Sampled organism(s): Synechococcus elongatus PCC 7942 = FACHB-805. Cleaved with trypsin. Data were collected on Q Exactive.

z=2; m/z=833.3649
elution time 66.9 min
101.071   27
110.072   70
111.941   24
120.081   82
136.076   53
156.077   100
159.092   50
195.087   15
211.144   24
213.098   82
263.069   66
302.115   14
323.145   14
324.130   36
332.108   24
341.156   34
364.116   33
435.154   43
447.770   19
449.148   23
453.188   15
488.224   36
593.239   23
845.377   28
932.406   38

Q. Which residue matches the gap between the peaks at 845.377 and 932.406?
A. Gap: 87.029 | Match: serine (S) | Residue mass: 87.032

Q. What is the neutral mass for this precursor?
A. 1664.715 Da, the result of (m/z minus 1.00728) times 2.

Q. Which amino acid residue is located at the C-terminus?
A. Histidine (H).

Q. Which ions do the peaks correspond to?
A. y1 +H at 156.077; y2 +G at 213.098; y3 +Q at 341.156; y4 +F at 488.224; y7 +DEL at 845.377; y8 +S at 932.406; b4 at 435.154; y2-H2O at 195.087; y3-H2O at 323.145; y3-NH3 at 324.130; b3-H2O at 302.115; internal M(ox)D at 263.069; internal SDE at 332.108; internal TM(ox)D at 364.116; internal M(ox)DW at 449.148; Imm-Q at 101.071; Imm-H at 110.072; Imm-F at 120.081; Imm-W at 159.092

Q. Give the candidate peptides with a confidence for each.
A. ATM(ox)DWLSDELFQGH (confidence 0.99)

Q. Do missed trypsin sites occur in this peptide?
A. Count: 0.

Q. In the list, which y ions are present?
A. y1, y2, y3, y4, y7 and y8.

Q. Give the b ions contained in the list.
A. b4.